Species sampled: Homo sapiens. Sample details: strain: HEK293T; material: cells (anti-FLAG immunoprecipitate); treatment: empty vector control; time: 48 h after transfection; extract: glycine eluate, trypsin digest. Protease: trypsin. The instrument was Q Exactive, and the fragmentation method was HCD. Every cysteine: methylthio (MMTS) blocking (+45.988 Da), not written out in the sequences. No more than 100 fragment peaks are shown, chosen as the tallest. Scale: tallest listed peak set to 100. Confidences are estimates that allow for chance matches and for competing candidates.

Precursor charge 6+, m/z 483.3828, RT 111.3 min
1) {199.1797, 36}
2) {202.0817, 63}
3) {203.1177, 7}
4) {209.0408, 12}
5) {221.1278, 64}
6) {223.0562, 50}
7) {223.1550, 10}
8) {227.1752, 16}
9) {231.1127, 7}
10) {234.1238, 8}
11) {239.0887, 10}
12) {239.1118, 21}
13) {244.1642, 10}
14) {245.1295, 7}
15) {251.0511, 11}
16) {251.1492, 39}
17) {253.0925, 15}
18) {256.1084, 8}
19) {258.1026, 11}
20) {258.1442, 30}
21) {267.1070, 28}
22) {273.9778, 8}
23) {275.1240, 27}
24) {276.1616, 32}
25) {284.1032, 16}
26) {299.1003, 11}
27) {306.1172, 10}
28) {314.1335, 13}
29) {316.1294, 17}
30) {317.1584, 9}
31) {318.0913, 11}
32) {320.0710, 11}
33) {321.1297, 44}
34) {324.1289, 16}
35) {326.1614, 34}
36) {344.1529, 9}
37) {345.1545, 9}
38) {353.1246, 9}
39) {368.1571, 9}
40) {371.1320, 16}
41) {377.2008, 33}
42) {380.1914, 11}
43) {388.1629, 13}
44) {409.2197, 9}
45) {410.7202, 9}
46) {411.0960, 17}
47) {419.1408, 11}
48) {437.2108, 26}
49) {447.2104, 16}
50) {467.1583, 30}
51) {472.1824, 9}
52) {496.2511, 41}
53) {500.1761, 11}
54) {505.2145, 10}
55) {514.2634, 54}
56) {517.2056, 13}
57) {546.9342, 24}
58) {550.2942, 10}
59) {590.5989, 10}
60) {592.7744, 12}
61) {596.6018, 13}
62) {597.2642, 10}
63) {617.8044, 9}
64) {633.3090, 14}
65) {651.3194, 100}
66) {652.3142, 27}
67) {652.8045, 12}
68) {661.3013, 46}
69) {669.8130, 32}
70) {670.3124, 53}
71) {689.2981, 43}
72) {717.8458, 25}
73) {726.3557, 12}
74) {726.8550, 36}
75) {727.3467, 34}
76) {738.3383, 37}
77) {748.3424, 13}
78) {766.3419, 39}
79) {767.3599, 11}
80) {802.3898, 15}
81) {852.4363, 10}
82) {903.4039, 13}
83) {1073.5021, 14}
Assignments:
y3+	377.2008
y4+	514.2634
y5+	651.3194
y5++	326.1614
y6+	766.3419
y7+	903.4039
y9+	1073.5021
y11++	670.3124
y11+++	447.2104
y12++	726.8550
y14+++	546.9342
y15+++	596.6018
b2+	202.0817
b3+	388.1629
b4+	517.2056
y2-H2O+	258.1442
y4-H2O+	496.2511
y5-H2O+	633.3090
y5-H2O++	317.1584
y6-H2O+	748.3424
y10-H2O++	592.7744
y11-H2O++	661.3013
y12-H2O++	717.8458
b3-NH3+	371.1320
b4-NH3+	500.1761
internal-TC-CO	223.0562
internal-LH-CO	223.1550
internal-HT	239.1118
internal-TC	251.0511
internal-LH	251.1492
internal-HN[Deamidated]	253.0925
internal-HE	267.1070
internal-HH	275.1240
internal-HEG-H2O	306.1172
internal-WE	316.1294
internal-HEG	324.1289
internal-AGNT	344.1529
internal-HTE	368.1571
internal-LHE	380.1914
internal-LHEG	437.2108
internal-HHTE	505.2145
Interpretation: SNWEAGNTFTCSVLHEGLHN[Deamidated]HHTEK (99%)
Error: +1.1 ppm | Bonds covered: 13 of 24 | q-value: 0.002 | Observed mass: 2894.253 Da | Residues the ladder does not order: S1-N2, A5-T10, S12-V13, H15-E16, G17-L18, T23-K25